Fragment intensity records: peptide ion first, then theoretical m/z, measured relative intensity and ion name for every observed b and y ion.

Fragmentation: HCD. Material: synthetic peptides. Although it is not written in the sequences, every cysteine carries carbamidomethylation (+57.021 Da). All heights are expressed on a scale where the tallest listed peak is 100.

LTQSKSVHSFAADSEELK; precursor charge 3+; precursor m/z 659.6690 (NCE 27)
	[147.113]=25 = y(1)
	[215.139]=62 = b(2)
	[260.197]=50 = y(2)
	[441.246]=62 = b(8)++
	[484.762]=50 = b(9)++
	[558.296]=50 = b(10)++
	[593.814]=50 = b(11)++
	[605.314]=50 = y(5)
	[617.291]=25 = y(11)++
	[686.846]=38 = b(13)++
	[710.341]=25 = y(13)++
	[720.341]=38 = y(6)
	[744.425]=12 = b(7)
	[774.389]=25 = y(14)++
	[791.378]=75 = y(7)
	[817.905]=75 = y(15)++
	[859.405]=75 = b(16)++
	[862.415]=100 = y(8)
	[881.484]=25 = b(8)
	[881.934]=88 = y(16)++
	[915.947]=25 = b(17)++
	[932.458]=38 = y(17)++
	[1009.484]=62 = y(9)
	[1096.516]=62 = y(10)

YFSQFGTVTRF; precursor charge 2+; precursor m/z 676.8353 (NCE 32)
	[166.086]=4 = y(1)
	[311.139]=33 = b(2)
	[322.187]=4 = y(2)
	[398.171]=7 = b(3)
	[423.235]=12 = y(3)
	[522.303]=10 = y(4)
	[526.230]=2 = b(4)
	[623.351]=12 = y(5)
	[673.298]=2 = b(5)
	[680.373]=81 = y(6)
	[827.441]=79 = y(7)
	[955.500]=24 = y(8)
	[1042.532]=100 = y(9)
	[1189.600]=8 = y(10)

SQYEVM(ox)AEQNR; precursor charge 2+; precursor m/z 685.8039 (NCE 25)
	[175.119]=4 = y(1)
	[216.098]=100 = b(2)
	[289.162]=11 = y(2)
	[379.161]=28 = b(3)
	[417.220]=18 = y(3)
	[432.206]=10 = y(7)++
	[508.204]=29 = b(4)
	[546.263]=24 = y(4)
	[578.259]=56 = y(9)++
	[607.272]=16 = b(5)
	[617.300]=42 = y(5)
	[642.288]=4 = y(10)++
	[754.308]=10 = b(6)
	[764.336]=71 = y(6)
	[825.345]=6 = b(7)
	[863.404]=62 = y(7)
	[954.387]=5 = b(8)
	[992.447]=57 = y(8)
	[1082.446]=3 = b(9)
	[1155.510]=100 = y(9)
	[1196.489]=2 = b(10)

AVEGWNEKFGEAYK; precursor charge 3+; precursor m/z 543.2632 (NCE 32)
	[147.113]=36 = y(1)
	[171.113]=55 = b(2)
	[300.155]=3 = b(3)
	[310.176]=29 = y(2)
	[381.213]=23 = y(3)
	[421.724]=2 = y(7)++
	[486.245]=3 = y(8)++
	[510.256]=5 = y(4)
	[567.277]=27 = y(5)
	[636.306]=15 = y(10)++
	[664.817]=63 = y(11)++
	[714.346]=42 = y(6)
	[729.338]=100 = y(12)++
	[778.873]=7 = y(13)++
	[842.441]=27 = y(7)
	[971.483]=17 = y(8)
	[1085.526]=22 = y(9)
	[1271.605]=1 = y(10)